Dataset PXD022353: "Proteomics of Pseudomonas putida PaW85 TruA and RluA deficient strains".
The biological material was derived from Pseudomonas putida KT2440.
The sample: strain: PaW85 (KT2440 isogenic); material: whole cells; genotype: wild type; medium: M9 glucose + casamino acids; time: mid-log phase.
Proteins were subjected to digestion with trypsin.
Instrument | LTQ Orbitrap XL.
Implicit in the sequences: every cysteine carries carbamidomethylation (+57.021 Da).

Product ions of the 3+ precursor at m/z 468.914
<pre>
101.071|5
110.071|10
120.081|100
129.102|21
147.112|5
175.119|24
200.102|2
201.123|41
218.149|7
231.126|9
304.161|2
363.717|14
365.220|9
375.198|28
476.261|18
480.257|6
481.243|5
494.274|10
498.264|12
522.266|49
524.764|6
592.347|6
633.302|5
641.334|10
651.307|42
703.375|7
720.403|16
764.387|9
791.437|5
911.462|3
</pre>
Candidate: DLKHFLEFAER
Conf.: firm
Mods: none
Molecular formula: C65H97N17O18
Calculated mass: 1403.7197 Da
Organism: Pseudomonas putida
Measured neutral mass: 1403.720 Da
Order not fixed by the main ion series: D1-K3
Labelled peaks: imm H = 110.071, imm F = 120.081, y1 = 175.119, a2 = 201.123, y2 = 304.161, y3 = 375.198, b4-18 = 476.261, b4 = 494.274, y4 = 522.266, y8^2+ = 524.764, y5-18 = 633.302, b5 = 641.334, y5 = 651.307, y6 = 764.387, y7 = 911.462